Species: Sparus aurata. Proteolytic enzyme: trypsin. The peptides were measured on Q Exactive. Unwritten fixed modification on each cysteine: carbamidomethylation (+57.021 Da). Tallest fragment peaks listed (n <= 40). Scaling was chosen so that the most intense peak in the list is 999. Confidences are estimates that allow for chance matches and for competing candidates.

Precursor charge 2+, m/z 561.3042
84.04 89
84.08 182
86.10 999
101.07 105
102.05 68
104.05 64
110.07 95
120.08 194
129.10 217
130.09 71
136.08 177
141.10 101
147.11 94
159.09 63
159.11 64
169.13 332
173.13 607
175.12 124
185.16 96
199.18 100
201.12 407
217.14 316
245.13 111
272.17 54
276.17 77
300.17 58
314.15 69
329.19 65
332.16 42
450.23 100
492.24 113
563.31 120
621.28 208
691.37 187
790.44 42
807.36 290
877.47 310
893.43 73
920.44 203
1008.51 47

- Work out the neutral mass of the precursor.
  Mass (neutral) 1120.594 Da, computed as (m/z − 1.00728) × 2.

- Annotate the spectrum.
  y1+ 175.12
y4+ 450.23
y5+ 563.31
y6+ 691.37
y7+ 790.44
y8+ 877.47
y9+ 1008.51
b2+ 245.13
b3+ 332.16
b3-H2O+ 314.15
a2+ 217.14
imm(Q-NH3) 84.04
imm(L/I) 86.10
imm(Q) 101.07
imm(M) 104.05

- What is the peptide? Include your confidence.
  LMSVQLSTSR [almost certain, 99%]
Likely also present: TVIWESETR (2+, m/z 560.78): b2+ 201.12, y2+ 276.17, y4+ 492.24, y5+ 621.28, y6+ 807.36, y7+ 920.44